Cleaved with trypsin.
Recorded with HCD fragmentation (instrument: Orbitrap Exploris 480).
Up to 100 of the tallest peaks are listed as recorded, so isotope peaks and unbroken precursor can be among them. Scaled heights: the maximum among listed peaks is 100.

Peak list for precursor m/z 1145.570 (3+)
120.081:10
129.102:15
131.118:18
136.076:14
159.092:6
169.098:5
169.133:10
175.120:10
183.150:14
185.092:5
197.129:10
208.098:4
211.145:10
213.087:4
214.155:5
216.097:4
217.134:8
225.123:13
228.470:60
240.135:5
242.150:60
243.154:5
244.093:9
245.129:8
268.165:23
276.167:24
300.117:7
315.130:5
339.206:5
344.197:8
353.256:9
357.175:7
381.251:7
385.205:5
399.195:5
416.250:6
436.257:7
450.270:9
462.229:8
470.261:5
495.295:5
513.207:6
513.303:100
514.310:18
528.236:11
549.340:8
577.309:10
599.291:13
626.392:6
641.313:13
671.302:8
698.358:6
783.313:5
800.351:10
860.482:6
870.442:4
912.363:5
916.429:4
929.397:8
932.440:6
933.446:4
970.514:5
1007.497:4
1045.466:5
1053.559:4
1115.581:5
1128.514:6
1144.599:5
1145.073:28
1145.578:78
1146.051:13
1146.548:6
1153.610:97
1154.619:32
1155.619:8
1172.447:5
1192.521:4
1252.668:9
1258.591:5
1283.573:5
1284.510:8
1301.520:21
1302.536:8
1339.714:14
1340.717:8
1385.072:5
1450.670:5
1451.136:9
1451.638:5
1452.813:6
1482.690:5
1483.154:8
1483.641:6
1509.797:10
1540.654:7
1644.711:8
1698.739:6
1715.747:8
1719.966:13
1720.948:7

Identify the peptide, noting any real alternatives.
NEAENLEENEEPFVAPLGLSVPSDVELPPTAK - secure, 99%

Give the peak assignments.
imm. F: 120.081
y1-H2O: 129.102
a2: 216.097
b2: 244.093
int VAP: 268.165
int PSD: 300.117
b3: 315.130
int APLG: 339.206
int PFV: 344.197
int ENL: 357.175
int VAPL: 381.251
y4: 416.250
y5-H2O: 495.295
y5: 513.303
y5 iso1: 514.310
int PSDVE: 528.236
y11^2: 577.309
y6: 626.392
int PSDVEL: 641.313
b6: 671.302
b7-NH3: 783.313
b7: 800.351
y17^2: 860.482
b8-NH3: 912.363
b8: 929.397
y11: 1153.610
y11 iso1: 1154.619
y11 iso2: 1155.619
y12: 1252.668
b11-NH3: 1284.510
b11: 1301.520
y13: 1339.714
y13 iso1: 1340.717
y14: 1452.813
y15: 1509.797
b14: 1644.711
b15-NH3: 1698.739
b15: 1715.747
y17: 1719.966

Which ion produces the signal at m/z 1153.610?
m/z 1153.610 represents y11, namely the last 11 residues (PSDVELPPTAK), charge 1+.

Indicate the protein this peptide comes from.
Splicing factor, suppressor of white-apricot homolog (SFSWAP, Q12872), residues 176 to 207.

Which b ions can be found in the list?
b2, b3, b6, b7, b8, b11, b14 and b15.

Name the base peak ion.
m/z 513.303 is y5: the last 5 residues (PPTAK), charge 1+.